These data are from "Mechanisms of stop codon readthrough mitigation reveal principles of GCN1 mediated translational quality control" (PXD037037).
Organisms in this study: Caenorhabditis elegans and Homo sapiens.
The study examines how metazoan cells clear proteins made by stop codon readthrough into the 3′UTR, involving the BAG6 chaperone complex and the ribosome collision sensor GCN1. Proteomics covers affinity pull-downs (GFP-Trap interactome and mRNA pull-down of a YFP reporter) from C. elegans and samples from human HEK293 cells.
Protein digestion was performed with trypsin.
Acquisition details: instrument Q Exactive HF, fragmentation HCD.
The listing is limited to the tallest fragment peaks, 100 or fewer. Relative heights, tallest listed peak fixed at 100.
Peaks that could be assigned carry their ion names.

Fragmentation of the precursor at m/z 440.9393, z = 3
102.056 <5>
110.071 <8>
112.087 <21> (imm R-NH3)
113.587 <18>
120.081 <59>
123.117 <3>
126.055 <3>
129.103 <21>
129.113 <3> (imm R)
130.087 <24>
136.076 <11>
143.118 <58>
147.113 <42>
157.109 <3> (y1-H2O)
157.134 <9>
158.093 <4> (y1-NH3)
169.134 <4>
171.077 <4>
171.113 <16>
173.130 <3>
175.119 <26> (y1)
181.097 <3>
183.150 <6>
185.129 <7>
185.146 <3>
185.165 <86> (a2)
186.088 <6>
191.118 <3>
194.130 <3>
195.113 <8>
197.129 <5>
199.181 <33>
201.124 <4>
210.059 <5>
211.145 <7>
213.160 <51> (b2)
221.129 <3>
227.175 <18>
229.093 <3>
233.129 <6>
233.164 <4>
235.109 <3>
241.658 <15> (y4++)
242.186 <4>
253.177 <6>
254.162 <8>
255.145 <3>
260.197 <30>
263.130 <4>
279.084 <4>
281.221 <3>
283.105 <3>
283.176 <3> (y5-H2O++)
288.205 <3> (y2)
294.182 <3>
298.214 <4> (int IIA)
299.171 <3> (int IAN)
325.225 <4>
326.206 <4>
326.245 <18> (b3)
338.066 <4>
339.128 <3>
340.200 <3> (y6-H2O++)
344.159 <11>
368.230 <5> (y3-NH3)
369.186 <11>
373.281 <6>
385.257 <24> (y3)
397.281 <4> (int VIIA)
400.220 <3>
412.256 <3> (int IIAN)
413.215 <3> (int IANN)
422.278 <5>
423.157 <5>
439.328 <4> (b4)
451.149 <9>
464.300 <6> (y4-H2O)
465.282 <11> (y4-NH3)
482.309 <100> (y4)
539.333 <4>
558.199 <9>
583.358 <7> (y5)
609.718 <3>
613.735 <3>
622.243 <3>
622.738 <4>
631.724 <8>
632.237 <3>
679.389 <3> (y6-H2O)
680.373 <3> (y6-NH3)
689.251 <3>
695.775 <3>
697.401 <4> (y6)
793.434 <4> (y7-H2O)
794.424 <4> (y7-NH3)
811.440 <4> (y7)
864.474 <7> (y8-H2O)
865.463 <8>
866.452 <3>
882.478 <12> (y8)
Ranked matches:
1. LVIIANNTPPLR: secure, 99%
Molecular formula: C60H105N17O16
Species: Caenorhabditis elegans